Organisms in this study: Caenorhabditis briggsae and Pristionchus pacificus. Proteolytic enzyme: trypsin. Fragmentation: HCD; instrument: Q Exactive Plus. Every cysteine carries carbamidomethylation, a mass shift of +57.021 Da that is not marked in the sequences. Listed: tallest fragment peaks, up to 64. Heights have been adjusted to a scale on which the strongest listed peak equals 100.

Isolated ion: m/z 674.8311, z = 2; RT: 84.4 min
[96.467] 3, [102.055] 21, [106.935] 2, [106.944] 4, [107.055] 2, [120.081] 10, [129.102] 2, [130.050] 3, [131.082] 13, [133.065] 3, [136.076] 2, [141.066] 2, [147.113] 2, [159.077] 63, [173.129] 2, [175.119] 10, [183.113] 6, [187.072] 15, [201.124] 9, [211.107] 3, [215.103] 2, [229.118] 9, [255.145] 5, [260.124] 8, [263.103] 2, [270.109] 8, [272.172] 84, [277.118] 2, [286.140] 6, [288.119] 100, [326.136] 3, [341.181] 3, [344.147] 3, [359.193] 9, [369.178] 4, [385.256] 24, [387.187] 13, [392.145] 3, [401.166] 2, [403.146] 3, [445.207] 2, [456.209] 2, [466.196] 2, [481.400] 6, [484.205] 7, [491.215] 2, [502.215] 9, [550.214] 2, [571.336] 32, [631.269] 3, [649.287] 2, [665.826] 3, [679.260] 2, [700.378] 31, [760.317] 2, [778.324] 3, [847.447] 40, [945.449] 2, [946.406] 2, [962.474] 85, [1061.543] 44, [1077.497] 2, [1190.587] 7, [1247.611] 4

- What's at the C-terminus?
  Arginine (R).

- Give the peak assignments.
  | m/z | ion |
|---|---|
| 175.119 | y1 |
| 272.172 | y2 |
| 385.256 | y3 |
| 571.336 | y4 |
| 700.378 | y5 |
| 847.447 | y6 |
| 962.474 | y7 |
| 1061.543 | y8 |
| 1190.587 | y9 |
| 1247.611 | y10 |
| 159.077 | b2 |
| 288.119 | b3 |
| 387.187 | b4 |
| 502.215 | b5 |
| 649.287 | b6 |
| 778.324 | b7 |
| 1077.497 | b9 |
| 255.145 | y2-NH3 |
| 945.449 | y7-NH3 |
| 141.066 | b2-H2O |
| 270.109 | b3-H2O |
| 369.178 | b4-H2O |
| 484.205 | b5-H2O |
| 631.269 | b6-H2O |
| 760.317 | b7-H2O |
| 131.082 | a2 |
| 260.124 | a3 |
| 359.193 | a4 |
| 665.826 | precursor-H2O^2 |
| 187.072 | internal GE |
| 201.124 | internal EV-CO |
| 211.107 | internal EV-H2O |
| 215.103 | internal VD |
| 229.118 | internal EV |
| 263.103 | internal DF |
| 277.118 | internal FE |
| 286.140 | internal GEV |
| 326.136 | internal EVD-H2O |
| 344.147 | internal EVD |
| 392.145 | internal DFE |
| 401.166 | internal GEVD |
| 491.215 | internal EVDF |
| 102.055 | immonium E |
| 120.081 | immonium F |

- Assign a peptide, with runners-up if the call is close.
  TGEVDFEWIPR (confidence 99%)

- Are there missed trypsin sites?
  No missed cleavages.

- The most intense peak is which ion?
  You are looking at b3 at m/z 288.119, which corresponds to the first 3 residues (TGE), charge 1+.

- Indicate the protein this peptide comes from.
  Translocon-associated protein subunit alpha (WBGene00204471, A0A2A6CC55, Pristionchus pacificus), residues 218 to 228.

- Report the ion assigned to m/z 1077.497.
  Identity of m/z 1077.497: b9 - the first 9 residues (TGEVDFEWI), charge 1+.